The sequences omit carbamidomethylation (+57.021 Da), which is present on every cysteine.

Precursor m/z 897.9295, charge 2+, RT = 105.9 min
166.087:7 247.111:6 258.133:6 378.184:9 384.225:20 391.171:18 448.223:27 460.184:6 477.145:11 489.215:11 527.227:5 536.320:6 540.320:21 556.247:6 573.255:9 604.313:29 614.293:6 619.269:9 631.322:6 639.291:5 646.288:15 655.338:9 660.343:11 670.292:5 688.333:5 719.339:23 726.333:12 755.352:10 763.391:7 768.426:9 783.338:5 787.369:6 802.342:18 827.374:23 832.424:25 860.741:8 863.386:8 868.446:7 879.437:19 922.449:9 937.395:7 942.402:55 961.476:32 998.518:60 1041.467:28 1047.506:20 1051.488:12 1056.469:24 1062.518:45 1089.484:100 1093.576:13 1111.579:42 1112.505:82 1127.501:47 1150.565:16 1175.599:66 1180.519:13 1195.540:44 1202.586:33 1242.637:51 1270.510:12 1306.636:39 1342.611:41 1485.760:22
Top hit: VM[Oxidation]NQMLTEIDGVGPM[Oxidation]K, probability 0.99
Modifications: oxidation on M2 and oxidation on M15
Theoretical neutral mass: 1793.8362 Da
Precursor mass error: +4.6 ppm
Share of listed intensity explained: 33%
Bond coverage: 9 of 15
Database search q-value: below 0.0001
Observed mass: 1793.844 Da
Order not fixed by the main ion series: V1-M2, N3-Q4, G11-V12, G13-K16
Matched peaks:
166.087 7 none
247.111 6 b2
258.133 6 none
378.184 9 none
384.225 20 y4-CH4SO
391.171 18 none
448.223 27 y4
460.184 6 none
477.145 11 none
489.215 11 b4
527.227 5 none
536.320 6 none
540.320 21 none
556.247 6 none
573.255 9 none
604.313 29 y6
614.293 6 none
619.269 9 none
631.322 6 none
639.291 5 none
646.288 15 none
655.338 9 y7-CH4SO
660.343 11 none
670.292 5 none
688.333 5 none
719.339 23 y7
726.333 12 none
755.352 10 none
763.391 7 none
768.426 9 y8-CH4SO
783.338 5 none
787.369 6 none
802.342 18 none
827.374 23 none
832.424 25 y8
860.741 8 none
863.386 8 none
868.446 7 none
879.437 19 none
922.449 9 none
937.395 7 none
942.402 55 none
961.476 32 y9
998.518 60 y10-CH4SO
1041.467 28 none
1047.506 20 none
1051.488 12 none
1056.469 24 none
1062.518 45 y10
1089.484 100 none
1093.576 13 none
1111.579 42 none
1112.505 82 none
1127.501 47 none
1150.565 16 none
1175.599 66 y11
1180.519 13 none
1195.540 44 none
1202.586 33 none
1242.637 51 y12-CH4SO
1270.510 12 none
1306.636 39 y12
1342.611 41 none
1485.760 22 none

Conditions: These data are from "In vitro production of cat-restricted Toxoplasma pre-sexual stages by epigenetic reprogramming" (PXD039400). Organisms in this study: Homo sapiens and Toxoplasma gondii RH. Experimental condition: strain: RH AP2XII-1 mAID / AP2XI-2 mAID; material: infected human foreskin fibroblast cells; genotype: AP2XII-1 and AP2XI-2 conditional double knockdown (auxin-inducible degron); treatment: indole-3-acetic acid (AP2 depletion); time: 48 h; medium: DMEM with 10% fetal bovine serum. Digestion protease: trypsin. The instrument was Q Exactive HF.